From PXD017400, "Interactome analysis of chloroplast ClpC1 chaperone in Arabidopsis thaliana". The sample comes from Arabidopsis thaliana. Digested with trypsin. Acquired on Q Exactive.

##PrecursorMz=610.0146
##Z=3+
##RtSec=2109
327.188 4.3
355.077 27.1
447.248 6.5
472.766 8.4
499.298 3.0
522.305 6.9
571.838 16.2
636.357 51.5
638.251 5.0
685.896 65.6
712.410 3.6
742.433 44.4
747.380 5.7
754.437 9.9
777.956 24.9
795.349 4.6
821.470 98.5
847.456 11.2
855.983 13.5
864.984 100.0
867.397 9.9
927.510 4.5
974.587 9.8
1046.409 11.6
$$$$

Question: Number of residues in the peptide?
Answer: The peptide has 17 residues.

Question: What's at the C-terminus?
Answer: R, that is, arginine.

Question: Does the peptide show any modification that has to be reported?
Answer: No, there is none to report.

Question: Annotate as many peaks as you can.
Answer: 864.98 y16++ | 821.47 y15++ | 685.90 y12++ | 636.36 y11++ | 742.43 y13++ | 777.96 y14++ | 571.84 y10++ | 855.98 y16-H2O++ | 472.77 y8++ | 522.31 y9++ | 927.51 y8-NH3 | 712.41 y6-NH3

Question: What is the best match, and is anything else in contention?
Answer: VSSALVEVVSQISTRPR
Chance of being right: 99%
Other candidates: none found

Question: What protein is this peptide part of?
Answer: T10O22.24 (Q9LM23), residues 1118 to 1134 (other genes whose proteins hold it: 5).

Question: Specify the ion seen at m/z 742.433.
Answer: m/z 742.433 corresponds to y13++, i.e. the last 13 residues (LVEVVSQISTRPR), charge 2+.

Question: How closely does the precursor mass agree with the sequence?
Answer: The calculated value is m/z 610.0144, and the resulting error is +0.3 ppm.

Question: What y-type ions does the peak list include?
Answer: y8, y9, y10, y11, y12, y13, y14, y15 and y16.